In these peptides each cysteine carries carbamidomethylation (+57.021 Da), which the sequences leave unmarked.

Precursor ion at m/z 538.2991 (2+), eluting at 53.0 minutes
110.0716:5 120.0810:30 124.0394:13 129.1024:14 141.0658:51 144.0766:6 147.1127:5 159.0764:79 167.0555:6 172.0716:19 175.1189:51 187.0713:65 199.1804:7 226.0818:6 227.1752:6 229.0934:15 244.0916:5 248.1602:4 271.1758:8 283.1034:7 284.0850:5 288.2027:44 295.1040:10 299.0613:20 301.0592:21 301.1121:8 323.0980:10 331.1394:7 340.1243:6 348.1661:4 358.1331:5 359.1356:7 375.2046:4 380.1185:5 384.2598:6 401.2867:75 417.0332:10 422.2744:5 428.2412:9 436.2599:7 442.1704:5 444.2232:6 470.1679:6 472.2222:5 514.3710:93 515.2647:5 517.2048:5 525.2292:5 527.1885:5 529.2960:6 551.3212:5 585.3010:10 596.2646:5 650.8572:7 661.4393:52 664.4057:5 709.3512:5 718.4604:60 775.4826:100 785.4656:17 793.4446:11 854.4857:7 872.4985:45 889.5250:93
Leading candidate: GENGGFLLLR (0.99)
Formula: C48H78N14O14
Theoretical neutral mass: 1074.5822 Da
Precursor error: +1.4 ppm
Share of listed intensity explained: 73%
From protein: Mucin-20 (MUC20, Q8N307)
Location: 657-666
Protein's organism: Homo sapiens
Measured neutral mass: 1074.584 Da
Order not fixed by the main ion series: G1-E2
What each peak is: {"immonium F": 120.0810, "internal-NG-28": 144.0766, "a2": 159.0764, "internal-NG": 172.0716, "y1": 175.1189, "b2": 187.0713, "internal-LL-28": 199.1804, "internal-EN-18": 226.0818, "internal-LL": 227.1752, "internal-NGG": 229.0934, "internal-EN": 244.0916, "y2-17": 271.1758, "b3-18": 283.1034, "b3-17": 284.0850, "y2": 288.2027, "b3": 301.1121, "b4-18": 340.1243, "b4": 358.1331, "internal-GGFL": 375.2046, "y3-17": 384.2598, "y3": 401.2867, "y4": 514.3710, "parent-18^2": 529.2960, "y5": 661.4393, "y6": 718.4604, "y7": 775.4826, "y8-17": 872.4985, "y8": 889.5250}

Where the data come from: Organism: Homo sapiens. The technique used to fragment the peptides was HCD.